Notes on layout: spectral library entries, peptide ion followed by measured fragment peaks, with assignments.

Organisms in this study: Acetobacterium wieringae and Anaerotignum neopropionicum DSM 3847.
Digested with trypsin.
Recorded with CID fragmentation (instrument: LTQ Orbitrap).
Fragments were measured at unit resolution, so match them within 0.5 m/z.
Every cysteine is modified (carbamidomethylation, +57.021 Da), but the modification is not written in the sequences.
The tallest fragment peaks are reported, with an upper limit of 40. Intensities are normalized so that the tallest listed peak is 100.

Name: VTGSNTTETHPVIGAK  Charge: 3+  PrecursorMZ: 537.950
[
173.1(2)
201.0(4)
277.8(1)
281.2(4)
282.1(3)
296.1(2)
404.4(2)
432.4(1)
499.0(2)
502.1(2)
503.3(2)
504.0(2)
504.8(4)
506.0(2)
516.2(3)
517.3(3)
519.3(4)
520.2(5)
521.5(2)
525.3(2)
526.1(8)
526.8(2) y_10^2
528.1(2)
529.0(3)
584.3(4) y_6
625.6(2)
628.4(2)
634.4(3) y_12^2
648.7(2)
677.9(3) y_13^2
697.4(11) y_14-H2O^2
698.1(2)
706.3(100) y_14^2
707.1(4)
721.6(1)
747.8(5)
748.6(1)
753.2(3)
756.9(30) y_15^2
761.8(16)
]
Probability correct: 99%

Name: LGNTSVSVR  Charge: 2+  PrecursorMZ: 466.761
[
201.0(4)
361.3(9) y_3
367.6(11)
368.5(4)
373.0(21) y_7-H2O^2
381.8(5) y_7^2
386.4(5) b_4
401.3(5)
413.7(5)
426.8(8)
430.8(7)
438.2(4)
445.3(8) a_5
448.7(20)
449.5(4)
453.0(4)
454.3(10)
457.3(9)
457.9(100) prec-H2O^2
458.9(5)
460.3(17) y_4
479.4(4)
504.4(5)
524.9(6)
536.3(4)
545.2(7)
547.5(34) y_5
553.7(4)
554.9(4)
568.0(26)
593.9(4)
613.6(5)
648.4(12) y_6
731.5(5)
733.3(4)
762.6(7) y_7
785.8(4)
802.5(5) y_8-NH3
818.9(5)
819.7(9) y_8
]
Probability correct: 99%